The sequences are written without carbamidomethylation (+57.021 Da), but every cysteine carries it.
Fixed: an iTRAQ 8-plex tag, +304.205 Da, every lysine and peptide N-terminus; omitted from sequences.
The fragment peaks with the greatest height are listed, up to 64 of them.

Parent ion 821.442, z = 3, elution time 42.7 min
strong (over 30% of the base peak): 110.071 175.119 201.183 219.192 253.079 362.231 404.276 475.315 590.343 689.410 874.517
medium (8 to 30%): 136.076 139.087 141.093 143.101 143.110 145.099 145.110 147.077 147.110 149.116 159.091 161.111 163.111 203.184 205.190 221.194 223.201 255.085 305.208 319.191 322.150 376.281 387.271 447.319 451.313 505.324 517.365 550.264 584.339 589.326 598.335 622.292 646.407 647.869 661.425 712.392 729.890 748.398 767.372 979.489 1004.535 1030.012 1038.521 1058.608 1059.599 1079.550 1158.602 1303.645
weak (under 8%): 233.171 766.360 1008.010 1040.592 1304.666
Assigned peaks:
y1 +R: 175.119
y3 +VL: 387.271
y5 +SD: 589.326
y10: 1004.535
y13 +PSD: 1303.645
y19^2: 979.489
y20^2 +T: 1030.012
b1 +V: 404.276
b2 +T: 505.324
b11^2: 729.890
b18^2: 1038.521
b19-NH3^2: 1079.550
a1: 376.281
immonium W: 159.091
ID: VTPTGWGRPSDSASGISDVLR [0.65]
Neutral mass: 2461.304 Da

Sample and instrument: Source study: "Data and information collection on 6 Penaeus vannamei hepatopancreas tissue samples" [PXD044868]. Sampled organism(s): Penaeus vannamei. Experimental condition: material: hepatopancreas; treatment: white spot syndrome virus infection; time: 12 h post infection. The digest was prepared with trypsin. The instrument was Q Exactive HF.